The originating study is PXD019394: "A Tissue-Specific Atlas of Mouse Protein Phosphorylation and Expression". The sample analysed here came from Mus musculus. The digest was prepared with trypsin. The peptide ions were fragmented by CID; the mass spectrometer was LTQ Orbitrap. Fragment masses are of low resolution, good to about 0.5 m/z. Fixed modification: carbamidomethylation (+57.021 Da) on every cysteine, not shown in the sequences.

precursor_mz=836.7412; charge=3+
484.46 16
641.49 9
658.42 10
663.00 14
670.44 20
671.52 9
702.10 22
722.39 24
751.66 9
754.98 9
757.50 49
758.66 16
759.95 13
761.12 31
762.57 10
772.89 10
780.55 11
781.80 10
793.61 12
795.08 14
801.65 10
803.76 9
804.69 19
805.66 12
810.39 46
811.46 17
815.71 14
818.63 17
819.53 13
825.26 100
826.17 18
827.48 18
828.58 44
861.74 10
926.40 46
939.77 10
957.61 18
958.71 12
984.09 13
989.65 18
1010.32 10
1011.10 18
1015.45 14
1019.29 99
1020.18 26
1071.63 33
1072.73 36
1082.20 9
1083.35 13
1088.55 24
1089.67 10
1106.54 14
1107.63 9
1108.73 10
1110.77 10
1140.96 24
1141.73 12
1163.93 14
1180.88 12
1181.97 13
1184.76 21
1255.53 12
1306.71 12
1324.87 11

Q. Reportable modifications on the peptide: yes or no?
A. None to report.

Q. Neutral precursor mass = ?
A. Using (m/z − 1.00728) × 3, the mass is 2507.202 Da.

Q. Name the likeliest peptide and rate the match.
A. EVDKWSFDVFALNEASGEHSLK
P(correct): 99%

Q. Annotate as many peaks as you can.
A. 1019.29 y18++, 757.50 y7, 926.40 y17++, 828.58 y8, 1072.73 b19-H2O++, 1071.63 y10, 761.12 y20+++, 1140.96 y20++, 702.10 y13++, 1184.76 y11, 670.44 y6, 957.61 y9, 484.46 y4, 758.66 y7 isotope, 663.00 b11++, 1083.35 y19++, 958.71 y9 isotope, 1306.71 b11-H2O, 658.42 b5, 671.52 y6 isotope, 751.66 y14++

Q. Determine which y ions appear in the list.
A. y4, y6, y7, y8, y9, y10, y11, y13, y14, y17, y18, y19 and y20.